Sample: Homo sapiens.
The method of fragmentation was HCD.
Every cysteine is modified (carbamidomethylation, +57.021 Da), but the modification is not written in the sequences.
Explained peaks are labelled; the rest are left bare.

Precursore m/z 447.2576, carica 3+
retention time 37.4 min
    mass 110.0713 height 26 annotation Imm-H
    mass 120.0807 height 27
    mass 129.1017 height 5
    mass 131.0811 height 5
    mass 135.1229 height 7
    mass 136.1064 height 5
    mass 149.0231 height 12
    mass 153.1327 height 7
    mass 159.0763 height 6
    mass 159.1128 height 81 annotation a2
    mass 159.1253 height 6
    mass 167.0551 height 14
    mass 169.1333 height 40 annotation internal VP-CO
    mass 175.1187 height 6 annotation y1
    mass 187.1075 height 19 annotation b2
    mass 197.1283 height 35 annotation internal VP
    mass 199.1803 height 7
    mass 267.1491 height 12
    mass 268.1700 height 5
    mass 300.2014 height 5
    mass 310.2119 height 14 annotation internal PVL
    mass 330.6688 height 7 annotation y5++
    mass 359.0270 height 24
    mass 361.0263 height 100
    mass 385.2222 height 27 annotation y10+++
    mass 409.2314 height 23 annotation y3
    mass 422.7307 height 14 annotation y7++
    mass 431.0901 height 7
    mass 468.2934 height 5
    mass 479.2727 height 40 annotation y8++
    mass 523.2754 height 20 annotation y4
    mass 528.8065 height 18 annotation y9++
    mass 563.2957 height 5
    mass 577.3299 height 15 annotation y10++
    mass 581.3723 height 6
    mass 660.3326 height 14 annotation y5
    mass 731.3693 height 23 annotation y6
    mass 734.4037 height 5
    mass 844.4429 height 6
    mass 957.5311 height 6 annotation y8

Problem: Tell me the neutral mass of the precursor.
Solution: It is 1338.751 Da, since (m/z − 1.00728) × 3 gives that value.

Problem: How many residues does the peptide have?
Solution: The peptide has 12 residues.

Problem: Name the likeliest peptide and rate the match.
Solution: SVPVLLAHNPHR
Confidence in the match: 99%